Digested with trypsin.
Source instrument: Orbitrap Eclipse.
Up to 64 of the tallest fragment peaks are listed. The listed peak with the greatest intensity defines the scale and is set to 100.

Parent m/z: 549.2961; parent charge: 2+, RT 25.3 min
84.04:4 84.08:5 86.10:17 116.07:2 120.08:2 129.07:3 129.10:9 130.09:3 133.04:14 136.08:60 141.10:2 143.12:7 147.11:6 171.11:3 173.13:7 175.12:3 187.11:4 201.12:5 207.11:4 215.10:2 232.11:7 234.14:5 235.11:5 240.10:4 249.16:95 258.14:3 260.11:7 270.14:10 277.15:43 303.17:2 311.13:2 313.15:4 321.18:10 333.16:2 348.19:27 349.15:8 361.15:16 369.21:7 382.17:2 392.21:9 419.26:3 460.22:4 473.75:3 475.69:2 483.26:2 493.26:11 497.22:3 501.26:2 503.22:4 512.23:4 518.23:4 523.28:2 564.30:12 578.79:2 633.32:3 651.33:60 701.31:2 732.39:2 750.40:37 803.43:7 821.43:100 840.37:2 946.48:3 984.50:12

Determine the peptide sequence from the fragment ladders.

The 2+ precursor ion, m/z 549.2961, has neutral mass 1096.578 Da.

Reading from the C-terminal end, the y series starts at water plus a proton (19.018):
y1 147.11: +128.09 = K
y2 234.14: +87.03 = S
y3 321.18: +87.04 = S
y4 392.21: +71.03 = A
y5 493.26: +101.05 = T
y6 564.30: +71.04 = A
y7 651.33: +87.03 = S
y8 750.40: +99.07 = V
y9 821.43: +71.03 = A
y10 984.50: +163.07 = Y
Mass difference, last y ion to MH+: 113.08 = L/I

b ions in order from the N-terminus, measured from a proton (1.007):
b2 277.15: +276.14 = tentatively L/I + Y, order unknown
b3 348.19: +71.04 = A

Calculated mass 1096.576 Da; matched peptide LYAVSATASSK. The ladders do not distinguish L from I.

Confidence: very strong
Peaks accounted for: y9 at 821.43; a2 at 249.16; imm. Y at 136.08; y7 at 651.33; b2 at 277.15; y8 at 750.40; b3 at 348.19; imm. L/I at 86.10; y6 at 564.30; y10 at 984.50; y5 at 493.26; y3 at 321.18; y1-H2O at 129.10; y4 at 392.21; y9-H2O at 803.43; internal-AV-CO at 143.12; y1 at 147.11; internal-YA at 235.11; y2 at 234.14; imm. K-NH3 at 84.08; internal-YA-CO at 207.11; internal-VS at 187.11; y7-H2O at 633.32; y1-NH3 at 130.09; internal-AVS at 258.14; internal-AV at 171.11; y3-H2O at 303.17; y8-H2O at 732.39